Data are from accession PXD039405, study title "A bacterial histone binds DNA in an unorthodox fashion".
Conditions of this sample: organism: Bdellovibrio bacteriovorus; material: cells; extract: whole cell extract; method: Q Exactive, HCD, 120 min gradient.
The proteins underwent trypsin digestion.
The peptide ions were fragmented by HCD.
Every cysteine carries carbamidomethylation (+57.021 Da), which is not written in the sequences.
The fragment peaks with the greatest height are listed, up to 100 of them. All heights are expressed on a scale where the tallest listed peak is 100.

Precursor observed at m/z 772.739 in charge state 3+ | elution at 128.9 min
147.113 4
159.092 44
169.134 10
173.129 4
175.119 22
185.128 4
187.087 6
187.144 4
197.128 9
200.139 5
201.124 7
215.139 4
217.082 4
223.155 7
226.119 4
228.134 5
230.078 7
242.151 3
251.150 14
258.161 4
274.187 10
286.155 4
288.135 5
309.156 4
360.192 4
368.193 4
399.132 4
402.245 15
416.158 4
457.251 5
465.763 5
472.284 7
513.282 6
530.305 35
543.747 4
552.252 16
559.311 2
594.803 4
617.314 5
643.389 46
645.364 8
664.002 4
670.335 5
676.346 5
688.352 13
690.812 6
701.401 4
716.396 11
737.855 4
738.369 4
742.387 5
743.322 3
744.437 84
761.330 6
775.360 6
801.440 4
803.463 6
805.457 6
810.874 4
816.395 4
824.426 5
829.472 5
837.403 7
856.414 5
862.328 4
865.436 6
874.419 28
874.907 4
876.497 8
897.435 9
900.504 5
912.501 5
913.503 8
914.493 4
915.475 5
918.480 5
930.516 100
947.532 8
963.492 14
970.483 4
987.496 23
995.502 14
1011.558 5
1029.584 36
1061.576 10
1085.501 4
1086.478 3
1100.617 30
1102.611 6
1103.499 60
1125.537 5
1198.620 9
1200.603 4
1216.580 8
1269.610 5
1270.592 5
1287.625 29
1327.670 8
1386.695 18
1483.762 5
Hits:
1) KLTESEWNDLAVWTLQQVR - very strong, 99%
PTMs: none
Calculated monoisotopic mass: 2315.1910 Da
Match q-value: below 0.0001
Source protein: Fused isobutyryl-CoA mutase (icmF, Q6MLZ8)
Residues: 693-711
Organism: Bdellovibrio bacteriovorus
Residues whose order the peaks leave open: K1-T3, N8-D9
Labelled peaks:
- 930.516: y7
- 744.437: y6
- 1103.499: b9
- 643.389: y5
- 159.092: W immonium
- 1029.584: y8
- 530.305: y4
- 1100.617: y9
- 1287.625: b11
- 874.419: b7
- 987.496: y16(2+)
- 175.119: y1
- 1386.695: b12
- 552.252: b9(2+)
- 402.245: y3
- 688.352: b6
- 274.187: y2
- 197.128: internal-LT-18
- 1216.580: b10
- 913.503: y7-17
- 230.078: internal-ND
- 837.403: b14(2+)
- 472.284: b4
- 513.282: y4-17
- 457.251: y7-17(2+)
- 1011.558: y8-18
- 200.139: internal-QV-28
- 856.414: b7-18
- 912.501: y7-18
- 288.135: internal-WT
- 670.335: b6-18
- 1269.610: b11-18
- 465.763: y7(2+)
- 228.134: internal-QV
- 1270.592: b11-17
- 1085.501: b9-18
- 286.155: internal-VW
- 187.144: internal-LT-28
- 217.082: internal-ES
- 185.128: internal-LA
- 543.747: b9-17(2+)
- 215.139: internal-LT
- 258.161: internal-VW-28
- 416.158: internal-WND
- 242.151: internal-LQ
- 1086.478: b9-17
- 559.311: b5